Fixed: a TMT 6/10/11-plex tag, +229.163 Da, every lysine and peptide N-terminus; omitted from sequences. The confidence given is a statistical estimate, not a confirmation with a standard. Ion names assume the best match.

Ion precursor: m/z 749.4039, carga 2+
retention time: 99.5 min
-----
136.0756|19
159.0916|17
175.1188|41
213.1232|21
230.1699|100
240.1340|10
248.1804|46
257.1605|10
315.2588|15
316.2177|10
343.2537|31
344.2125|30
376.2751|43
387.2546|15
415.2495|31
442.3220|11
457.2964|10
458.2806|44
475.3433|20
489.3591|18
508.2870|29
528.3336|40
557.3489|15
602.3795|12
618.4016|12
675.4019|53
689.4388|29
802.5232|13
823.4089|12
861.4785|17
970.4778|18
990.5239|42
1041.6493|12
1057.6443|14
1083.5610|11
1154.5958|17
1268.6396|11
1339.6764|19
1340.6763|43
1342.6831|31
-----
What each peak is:
175.12 → y1
508.29 → y4
823.41 → y6
970.48 → y7
1083.56 → y8
1154.60 → y9
344.21 → b1
415.25 → b2
528.33 → b3
675.40 → b4
861.48 → b5
990.52 → b6
257.16 → y2-NH3
316.22 → a1
387.25 → a2
136.08 → imm(Y)
159.09 → imm(W)
230.17 → whole tag
Assignment: NALFWEYAVR
Posterior probability: 0.99
Modified residues: only the fixed ones
Formula: C69[13C]4H105N16[15N]O17
Calculated monoisotopic mass: 1496.7979 Da
Precursor mass error: -3.1 ppm
Bond coverage: 7 of 9
Order not shown by the fragments: Y7-V9

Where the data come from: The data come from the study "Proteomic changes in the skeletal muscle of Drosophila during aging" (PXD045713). Origin (species): Drosophila melanogaster. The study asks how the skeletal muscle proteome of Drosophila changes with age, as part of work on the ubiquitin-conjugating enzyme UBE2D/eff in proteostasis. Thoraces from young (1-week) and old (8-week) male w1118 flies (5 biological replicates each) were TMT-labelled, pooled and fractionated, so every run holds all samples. Recorded for this sample: run type: fraction series; strain: w1118; material: thorax (skeletal muscle), male; mixed conditions: age 1 week and 8 weeks; fraction: 7. The enzyme used for digestion was trypsin. For these measurements the instrument was Orbitrap Fusion and fragmentation was done by HCD.